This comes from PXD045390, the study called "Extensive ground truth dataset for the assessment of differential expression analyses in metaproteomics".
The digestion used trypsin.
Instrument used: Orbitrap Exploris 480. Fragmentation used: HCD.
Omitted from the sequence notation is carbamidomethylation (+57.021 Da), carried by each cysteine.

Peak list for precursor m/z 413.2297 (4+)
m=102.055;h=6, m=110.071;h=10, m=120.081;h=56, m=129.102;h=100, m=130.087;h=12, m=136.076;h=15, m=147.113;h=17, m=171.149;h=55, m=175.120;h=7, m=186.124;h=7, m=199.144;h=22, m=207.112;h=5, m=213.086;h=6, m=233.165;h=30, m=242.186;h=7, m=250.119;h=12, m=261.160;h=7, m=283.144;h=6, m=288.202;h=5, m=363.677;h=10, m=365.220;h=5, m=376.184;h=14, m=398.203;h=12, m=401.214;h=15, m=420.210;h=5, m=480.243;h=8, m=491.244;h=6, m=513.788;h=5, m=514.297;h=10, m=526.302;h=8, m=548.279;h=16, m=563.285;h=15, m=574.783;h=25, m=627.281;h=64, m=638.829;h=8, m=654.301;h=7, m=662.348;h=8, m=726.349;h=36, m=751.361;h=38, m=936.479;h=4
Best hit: IFLKPDGKPYASGEK (prob. 0.99)
Modified residues: none
Calculated mass: 1648.8825 Da
Mass error: +4.4 ppm
Backbone bonds with an ion: 9 of 14
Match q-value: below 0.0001
Stretches of unproven order: I1-F2, P5-D6, G7-K8, S12-E14
Labelled peaks: {"102.055": "Imm-E", "120.081": "Imm-F", "129.102": "y(1)-H2O", "130.087": "y(1)-NH3", "136.076": "Imm-Y", "147.113": "y(1)", "233.165": "a(2)", "261.160": "b(2)", "376.184": "y(7)++", "398.203": "internal KPDG", "420.210": "y(4)", "491.244": "y(5)", "574.783": "y(11)++", "638.829": "y(12)++", "654.301": "y(6)", "751.361": "y(7)", "936.479": "y(9)"}
Probably co-isolated: VVM[+15.9949]DFAK/2 at m/z 413.21, with b(2) 199.144, y(3) 365.220, y(4) 480.243, y(5) 627.281, y(6) 726.349